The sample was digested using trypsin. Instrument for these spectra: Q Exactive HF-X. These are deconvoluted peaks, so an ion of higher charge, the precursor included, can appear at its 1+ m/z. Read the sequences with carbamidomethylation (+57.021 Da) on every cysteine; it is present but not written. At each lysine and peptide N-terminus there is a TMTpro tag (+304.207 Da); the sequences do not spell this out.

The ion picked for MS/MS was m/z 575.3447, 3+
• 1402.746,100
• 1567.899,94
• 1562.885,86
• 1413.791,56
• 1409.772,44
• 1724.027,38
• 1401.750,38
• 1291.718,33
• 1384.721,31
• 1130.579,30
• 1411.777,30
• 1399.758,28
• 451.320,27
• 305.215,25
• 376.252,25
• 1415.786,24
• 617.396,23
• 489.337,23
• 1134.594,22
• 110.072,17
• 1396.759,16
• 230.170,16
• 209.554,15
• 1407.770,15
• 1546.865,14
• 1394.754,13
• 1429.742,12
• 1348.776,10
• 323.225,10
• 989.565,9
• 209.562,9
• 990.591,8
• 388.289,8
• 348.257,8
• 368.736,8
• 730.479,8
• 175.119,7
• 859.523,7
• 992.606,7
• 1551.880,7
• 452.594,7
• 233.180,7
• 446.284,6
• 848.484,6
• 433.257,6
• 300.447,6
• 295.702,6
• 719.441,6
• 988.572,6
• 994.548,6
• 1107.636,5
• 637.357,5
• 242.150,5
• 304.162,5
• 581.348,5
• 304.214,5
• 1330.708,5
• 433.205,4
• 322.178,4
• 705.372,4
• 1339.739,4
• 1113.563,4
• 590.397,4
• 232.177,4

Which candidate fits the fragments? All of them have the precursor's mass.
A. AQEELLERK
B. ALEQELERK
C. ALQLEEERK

C, ALQLEEERK. Matched b and y fragment ions: 7 for A, 8 for B and 14 for C.

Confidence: firm
Annotated peaks: 1724.027 [parent], 451.320 [y_1], 305.215 [intact tag], 376.252 [b_1], 617.396 [b_3], 489.337 [b_2], 1348.776 [y_8], 348.257 [a_1], 368.736 [y_3^2], 730.479 [b_4], 859.523 [b_5], 848.484 [y_4-NH3], 433.257 [y_4^2], 295.702 [y_2-NH3^2], 719.441 [y_3-NH3], 988.572 [b_6], 994.548 [y_5], 1107.636 [y_6], 637.357 [b_8^2], 304.214 [y_2^2], 590.397 [y_2-NH3]